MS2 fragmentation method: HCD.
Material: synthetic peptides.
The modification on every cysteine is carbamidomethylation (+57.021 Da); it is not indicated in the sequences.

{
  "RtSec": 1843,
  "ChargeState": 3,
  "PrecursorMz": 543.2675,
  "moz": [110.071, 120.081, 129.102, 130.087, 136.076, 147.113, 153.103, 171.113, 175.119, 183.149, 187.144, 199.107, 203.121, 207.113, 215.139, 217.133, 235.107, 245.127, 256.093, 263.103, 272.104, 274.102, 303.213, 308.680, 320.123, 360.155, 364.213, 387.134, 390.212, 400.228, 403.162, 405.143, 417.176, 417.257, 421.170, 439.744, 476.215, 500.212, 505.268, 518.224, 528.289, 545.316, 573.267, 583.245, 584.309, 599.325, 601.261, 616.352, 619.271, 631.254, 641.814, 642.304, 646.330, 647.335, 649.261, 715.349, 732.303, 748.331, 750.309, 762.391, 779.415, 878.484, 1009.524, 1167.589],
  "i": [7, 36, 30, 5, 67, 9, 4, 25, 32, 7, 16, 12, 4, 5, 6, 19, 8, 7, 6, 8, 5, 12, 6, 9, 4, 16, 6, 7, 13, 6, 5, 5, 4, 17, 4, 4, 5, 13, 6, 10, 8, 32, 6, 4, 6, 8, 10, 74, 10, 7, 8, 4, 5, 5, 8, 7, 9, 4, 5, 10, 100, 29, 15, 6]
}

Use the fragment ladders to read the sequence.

The precursor's neutral mass is 1626.781 Da, given m/z 543.2675 and charge 3+.

y ladder, starting at 19.018 for water plus a proton, read from the C-terminus:
y1 175.119: +156.101 = R
y2 303.213: +128.094 = K
y3 417.257: +114.044 = N
y4 545.316: +128.059 = Q
y5 616.352: +71.036 = A
y6 779.415: +163.063 = Y
y7 878.484: +99.069 = V
y8 1009.524: +131.040 = M
y10 1167.589: +158.065 = a mass that would fit A + S, or G + T
From the last y ion up to MH+: 460.20 = a gap of unknown composition

b ladder from the N-terminus, baseline proton = 1.007:
b2 199.107: +198.100 = a mass that would fit P + T
b? 518.224: +319.117 = a gap of unknown composition
b? 619.271: +101.047 = T
b? 750.309: +131.038 = M

Joining the ladders at b 199.107 and y 1167.589: 262.10 = a mass that would fit D + F, or M + M
Joining the ladders at b 518.224 and y 1167.589: 57.02 = G

Together the steps give (198.100 Da)(262.10 Da)GTMVYAQNKR, with each open stretch written as its mass.

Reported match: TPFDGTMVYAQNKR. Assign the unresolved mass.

TP weighs 198.100, for the gap of 198.100.
FD weighs 262.095, for the gap of 262.10.
Whole peptide: calculated 1626.782 Da, measured 1626.781.

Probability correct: 0.99
Annotated peaks:
* 175.119 = y1
* 303.213 = y2
* 417.257 = y3
* 545.316 = y4
* 616.352 = y5
* 308.680 = y5²⁺
* 779.415 = y6
* 390.212 = y6²⁺
* 878.484 = y7
* 439.744 = y7²⁺
* 1009.524 = y8
* 505.268 = y8²⁺
* 1167.589 = y10
* 641.814 = y11²⁺
* 715.349 = y12²⁺
* 199.107 = b2
* 518.224 = b5
* 619.271 = b6
* 750.309 = b7
* 400.228 = y3-NH3
* 528.289 = y4-NH3
* 599.325 = y5-NH3
* 762.391 = y6-NH3
* 500.212 = b5-H2O
* 601.261 = b6-H2O
* 732.303 = b7-H2O
* 171.113 = a2
* 207.113 = internal YA-CO
* 217.133 = internal PF-CO
* 235.107 = internal YA
* 245.127 = internal PF
* 256.093 = internal DGT-H2O
* 263.103 = internal FD
* 274.102 = internal DGT
* 320.123 = internal FDG
* 360.155 = internal PFD
* 405.143 = internal DGTM
* 417.176 = internal PFDG
* 421.170 = internal FDGT
* 649.261 = internal PFDGTM
* 120.081 = imm(F)
* 136.076 = imm(Y)